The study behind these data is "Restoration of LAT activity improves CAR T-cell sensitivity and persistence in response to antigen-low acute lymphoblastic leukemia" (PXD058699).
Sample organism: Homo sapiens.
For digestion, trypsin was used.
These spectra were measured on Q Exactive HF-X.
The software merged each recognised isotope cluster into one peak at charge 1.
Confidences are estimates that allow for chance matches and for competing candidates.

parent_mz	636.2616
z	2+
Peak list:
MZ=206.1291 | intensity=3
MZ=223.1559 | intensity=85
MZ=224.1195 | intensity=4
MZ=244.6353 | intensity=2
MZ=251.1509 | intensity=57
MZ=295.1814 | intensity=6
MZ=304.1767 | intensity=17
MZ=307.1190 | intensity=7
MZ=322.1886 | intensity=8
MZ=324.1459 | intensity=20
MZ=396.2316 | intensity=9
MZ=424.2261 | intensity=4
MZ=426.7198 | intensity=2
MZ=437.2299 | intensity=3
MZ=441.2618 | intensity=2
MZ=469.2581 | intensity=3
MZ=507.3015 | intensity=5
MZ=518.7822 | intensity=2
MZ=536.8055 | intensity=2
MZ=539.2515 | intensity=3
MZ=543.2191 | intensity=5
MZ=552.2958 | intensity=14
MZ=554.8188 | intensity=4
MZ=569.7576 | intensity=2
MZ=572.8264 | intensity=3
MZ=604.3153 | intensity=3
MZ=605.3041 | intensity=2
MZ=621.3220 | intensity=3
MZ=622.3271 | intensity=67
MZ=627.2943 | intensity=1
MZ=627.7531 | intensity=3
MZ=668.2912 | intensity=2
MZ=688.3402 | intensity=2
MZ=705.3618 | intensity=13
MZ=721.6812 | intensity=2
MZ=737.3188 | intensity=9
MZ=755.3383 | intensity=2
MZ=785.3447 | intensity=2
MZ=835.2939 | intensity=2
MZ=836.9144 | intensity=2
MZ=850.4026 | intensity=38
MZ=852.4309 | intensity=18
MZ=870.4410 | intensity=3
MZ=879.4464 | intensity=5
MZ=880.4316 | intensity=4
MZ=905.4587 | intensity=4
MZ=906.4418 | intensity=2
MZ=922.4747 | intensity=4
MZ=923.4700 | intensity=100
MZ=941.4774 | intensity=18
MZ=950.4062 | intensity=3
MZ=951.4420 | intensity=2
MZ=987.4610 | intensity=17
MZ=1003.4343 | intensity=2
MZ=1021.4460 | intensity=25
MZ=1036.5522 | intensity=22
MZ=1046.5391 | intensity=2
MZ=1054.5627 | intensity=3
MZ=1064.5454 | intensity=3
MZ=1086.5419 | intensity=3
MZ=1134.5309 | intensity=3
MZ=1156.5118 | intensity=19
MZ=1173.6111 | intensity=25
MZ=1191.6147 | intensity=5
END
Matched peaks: 295.1814 -> y2 +NR(+6.02); 424.2261 -> y3 +E; 539.2515 -> y4 +D; 668.2912 -> y5 +E; 835.2939 -> y6 +S(+79.97); 543.2191 -> y8^2 +HL; 324.1459 -> b2 +WH; 437.2299 -> b3 +L; 737.3188 -> y6-H3PO4; 850.4026 -> y7-H3PO4; 987.4610 -> y8-H3PO4; 627.7531 -> prec-NH3^2
Top hit: WHLS(+79.97)EDENR(+6.02) (0.99)
Modified residues: phosphorylation on S4 and a heavy SILAC label on R9 | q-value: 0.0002 | Protein match: Zinc finger and BTB domain-containing protein 8A (ZBTB8A, Q96BR9) | Protein positions: 399-407 | Residues the ladder does not order: N8-R9